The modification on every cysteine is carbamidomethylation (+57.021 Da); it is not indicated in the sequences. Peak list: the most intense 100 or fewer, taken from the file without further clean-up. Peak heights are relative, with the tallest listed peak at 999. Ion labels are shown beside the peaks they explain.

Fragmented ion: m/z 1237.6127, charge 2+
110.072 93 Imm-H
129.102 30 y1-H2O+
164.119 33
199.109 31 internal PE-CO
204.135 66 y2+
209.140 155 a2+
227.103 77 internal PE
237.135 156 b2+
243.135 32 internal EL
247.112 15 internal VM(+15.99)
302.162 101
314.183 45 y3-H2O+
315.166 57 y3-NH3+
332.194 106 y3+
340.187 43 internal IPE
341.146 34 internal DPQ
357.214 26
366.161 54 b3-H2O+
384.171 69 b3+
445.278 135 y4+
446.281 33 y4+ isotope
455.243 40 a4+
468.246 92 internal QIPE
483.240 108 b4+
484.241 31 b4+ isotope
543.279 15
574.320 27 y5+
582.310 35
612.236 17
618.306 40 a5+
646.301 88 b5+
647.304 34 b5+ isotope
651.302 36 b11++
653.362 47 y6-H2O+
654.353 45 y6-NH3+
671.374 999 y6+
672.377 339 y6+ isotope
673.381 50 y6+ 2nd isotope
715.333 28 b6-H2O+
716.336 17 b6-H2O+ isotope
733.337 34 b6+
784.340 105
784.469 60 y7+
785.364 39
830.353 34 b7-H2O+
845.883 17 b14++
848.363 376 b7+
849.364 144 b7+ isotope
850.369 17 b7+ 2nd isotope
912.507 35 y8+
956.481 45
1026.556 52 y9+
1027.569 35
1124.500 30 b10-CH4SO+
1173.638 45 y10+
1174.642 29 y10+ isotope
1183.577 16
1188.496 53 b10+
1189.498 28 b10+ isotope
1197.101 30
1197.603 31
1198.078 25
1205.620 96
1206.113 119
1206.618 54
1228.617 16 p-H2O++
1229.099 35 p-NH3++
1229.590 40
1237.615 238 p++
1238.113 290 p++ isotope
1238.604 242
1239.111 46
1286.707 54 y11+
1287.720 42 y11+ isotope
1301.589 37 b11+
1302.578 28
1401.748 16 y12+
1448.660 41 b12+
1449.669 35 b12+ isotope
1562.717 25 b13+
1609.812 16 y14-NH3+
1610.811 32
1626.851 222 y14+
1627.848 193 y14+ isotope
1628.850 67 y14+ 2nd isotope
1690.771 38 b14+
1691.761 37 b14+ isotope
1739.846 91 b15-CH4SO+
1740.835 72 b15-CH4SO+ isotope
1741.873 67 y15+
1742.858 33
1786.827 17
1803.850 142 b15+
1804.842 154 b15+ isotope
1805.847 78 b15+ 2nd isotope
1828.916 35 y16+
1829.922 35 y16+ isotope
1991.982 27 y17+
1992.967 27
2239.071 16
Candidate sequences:
1. HVM(+15.99)VYSDPQDLFNQIPELQGK - 0.99
Modified residues: oxidation on M3
Precursor error: +6.5 ppm
Observed mass: 2473.211 Da
Stretches of unproven order: H1-V2, P8-Q9, G20-K21

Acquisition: organism=Homo sapiens. The peptides come from proteins digested with trypsin. Fragmentation = HCD.